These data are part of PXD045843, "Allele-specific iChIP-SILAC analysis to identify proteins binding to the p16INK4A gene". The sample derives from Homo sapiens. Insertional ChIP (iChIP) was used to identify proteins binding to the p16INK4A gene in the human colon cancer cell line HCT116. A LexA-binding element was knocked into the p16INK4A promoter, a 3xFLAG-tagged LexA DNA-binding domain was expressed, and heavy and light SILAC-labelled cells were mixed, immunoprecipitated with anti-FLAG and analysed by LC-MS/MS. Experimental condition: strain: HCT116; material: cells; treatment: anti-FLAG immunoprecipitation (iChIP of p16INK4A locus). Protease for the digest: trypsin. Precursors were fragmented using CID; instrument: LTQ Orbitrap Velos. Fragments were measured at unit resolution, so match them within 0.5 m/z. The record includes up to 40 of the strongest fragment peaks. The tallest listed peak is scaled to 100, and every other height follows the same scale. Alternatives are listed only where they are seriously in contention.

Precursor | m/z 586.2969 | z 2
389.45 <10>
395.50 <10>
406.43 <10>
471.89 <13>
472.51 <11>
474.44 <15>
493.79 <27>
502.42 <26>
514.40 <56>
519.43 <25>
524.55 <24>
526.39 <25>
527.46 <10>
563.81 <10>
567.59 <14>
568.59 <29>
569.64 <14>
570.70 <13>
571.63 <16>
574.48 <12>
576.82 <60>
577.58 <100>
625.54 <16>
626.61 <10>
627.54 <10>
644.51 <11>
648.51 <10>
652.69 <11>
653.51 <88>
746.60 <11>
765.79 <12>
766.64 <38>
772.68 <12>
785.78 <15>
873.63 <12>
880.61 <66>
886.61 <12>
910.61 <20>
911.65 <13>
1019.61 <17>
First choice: SGFNLEELEK[+6.0201]
How sure: high, 99%
PTMs: a heavy SILAC label on K10 | Chemical formula: C45[13C]6H80N12O19 | Monoisotopic mass: 1170.5864 Da | Bonds covered: 7 of 9 | Protein match: Guanine nucleotide-binding protein-like 3 (GNL3, Q9BVP2) | Residues: 425-434 | Taxon: Homo sapiens | Observed mass: 1170.579 Da | Order not fixed by the main ion series: S1-G2, L8-E9
Assignments: 395.50 (y3); 406.43 (b4); 502.42 (b5-NH3); 514.40 (y8++); 519.43 (b5); 524.55 (y4); 577.58 (parent-H2O++); 648.51 (b6); 653.51 (y5); 766.64 (y6); 873.63 (b8-NH3); 880.61 (y7); 1019.61 (b9)